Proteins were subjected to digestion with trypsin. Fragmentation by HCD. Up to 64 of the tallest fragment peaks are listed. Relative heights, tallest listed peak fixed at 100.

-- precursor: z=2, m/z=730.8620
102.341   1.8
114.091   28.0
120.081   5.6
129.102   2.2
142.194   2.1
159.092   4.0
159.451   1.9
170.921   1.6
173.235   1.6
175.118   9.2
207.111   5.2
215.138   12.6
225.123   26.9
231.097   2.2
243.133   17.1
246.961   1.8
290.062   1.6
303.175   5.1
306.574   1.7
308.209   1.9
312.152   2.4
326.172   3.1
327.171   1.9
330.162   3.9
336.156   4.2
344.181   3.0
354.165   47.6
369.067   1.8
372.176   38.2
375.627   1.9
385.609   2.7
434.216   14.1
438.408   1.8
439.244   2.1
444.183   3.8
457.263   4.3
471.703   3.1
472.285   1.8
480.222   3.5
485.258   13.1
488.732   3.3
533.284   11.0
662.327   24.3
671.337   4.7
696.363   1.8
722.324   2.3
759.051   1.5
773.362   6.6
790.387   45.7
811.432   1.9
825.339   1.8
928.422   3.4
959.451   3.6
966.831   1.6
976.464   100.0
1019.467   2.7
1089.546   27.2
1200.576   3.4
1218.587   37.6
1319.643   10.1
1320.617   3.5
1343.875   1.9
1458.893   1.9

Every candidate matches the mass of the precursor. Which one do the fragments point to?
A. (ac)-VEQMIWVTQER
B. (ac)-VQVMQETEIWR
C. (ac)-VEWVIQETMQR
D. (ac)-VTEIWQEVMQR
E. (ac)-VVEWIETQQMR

D.

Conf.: 0.99
Labelled peaks: 114.09 a1 | 159.09 Imm-W | 175.12 y1 | 215.14 a2 | 225.12 b2-H2O | 231.10 internal TE | 243.13 b2 | 303.18 y2 | 344.18 a3 | 354.17 b3-H2O | 372.18 b3 | 434.22 y3 | 444.18 internal WQE | 457.26 a4 | 480.22 y7-NH3²⁺ | 485.26 b4 | 488.73 y7²⁺ | 533.28 y4 | 662.33 y5 | 671.34 b5 | 773.36 y6-NH3 | 790.39 y6 | 976.46 y7 | 1089.55 y8 | 1200.58 y9-H2O | 1218.59 y9 | 1319.64 y10